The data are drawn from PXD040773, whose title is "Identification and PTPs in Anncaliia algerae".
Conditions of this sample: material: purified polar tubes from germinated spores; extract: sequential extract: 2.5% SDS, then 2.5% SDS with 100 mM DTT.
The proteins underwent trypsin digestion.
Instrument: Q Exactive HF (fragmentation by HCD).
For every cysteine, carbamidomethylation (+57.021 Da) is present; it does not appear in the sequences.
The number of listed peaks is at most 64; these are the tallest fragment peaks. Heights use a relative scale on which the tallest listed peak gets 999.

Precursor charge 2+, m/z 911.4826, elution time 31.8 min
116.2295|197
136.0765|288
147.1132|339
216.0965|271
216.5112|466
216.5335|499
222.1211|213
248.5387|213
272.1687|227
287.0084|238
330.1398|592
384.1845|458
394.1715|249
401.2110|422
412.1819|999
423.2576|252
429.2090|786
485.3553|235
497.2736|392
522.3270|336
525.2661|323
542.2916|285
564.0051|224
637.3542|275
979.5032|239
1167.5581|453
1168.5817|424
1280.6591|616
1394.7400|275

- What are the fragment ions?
  immonium Y	136.08
y1	147.11
b3	216.10
b4	330.14
a5	401.21
b5-NH3	412.18
y3	423.26
b5	429.21
y4	522.33
b6-NH3	525.27
b6	542.29
y5	637.35
y9	979.50
b13-NH3	1168.58
y12	1280.66

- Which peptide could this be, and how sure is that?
  SGANVILTSGGIDDVYIK, 99%

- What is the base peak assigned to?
  It is b5-NH3 at m/z 412.1819: the first 5 residues (SGANV), charge 1+ after loss of ammonia.